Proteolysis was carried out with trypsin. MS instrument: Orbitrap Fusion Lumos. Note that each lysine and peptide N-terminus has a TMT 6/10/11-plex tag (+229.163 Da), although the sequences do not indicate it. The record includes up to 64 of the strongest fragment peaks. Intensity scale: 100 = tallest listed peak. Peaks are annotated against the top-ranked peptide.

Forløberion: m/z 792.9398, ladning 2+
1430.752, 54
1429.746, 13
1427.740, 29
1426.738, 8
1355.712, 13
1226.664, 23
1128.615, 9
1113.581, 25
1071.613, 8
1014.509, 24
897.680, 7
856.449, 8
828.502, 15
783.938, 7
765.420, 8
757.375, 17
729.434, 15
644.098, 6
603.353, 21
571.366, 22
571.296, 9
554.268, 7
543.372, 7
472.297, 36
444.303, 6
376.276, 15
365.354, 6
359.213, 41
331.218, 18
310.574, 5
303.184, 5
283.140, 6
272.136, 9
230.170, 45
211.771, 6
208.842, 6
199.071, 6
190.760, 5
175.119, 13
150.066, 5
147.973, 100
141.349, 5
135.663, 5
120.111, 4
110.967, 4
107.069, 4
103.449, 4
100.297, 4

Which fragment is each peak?
175.119,y1
230.170,intact tag
272.136,y2-NH3
283.140,internal PAN
331.218,a1
359.213,b1
444.303,a2
472.297,b2
543.372,a3
554.268,y6-NH3
571.296,y6
571.366,b3
729.434,b5
757.375,y7
783.938,prec-H2O 2+
828.502,b6
856.449,y8
1014.509,y10
1071.613,b8
1113.581,y11
1128.615,b9
1226.664,y12

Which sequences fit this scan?
ELVGTVWGGPANR, probability 99%

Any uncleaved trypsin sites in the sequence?
None.

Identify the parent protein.
Ethylmalonyl-CoA decarboxylase (ECHDC1, A0A8C0PV41), residues 364 to 376.

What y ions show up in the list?
y1, y6, y7, y8, y10, y11 and y12.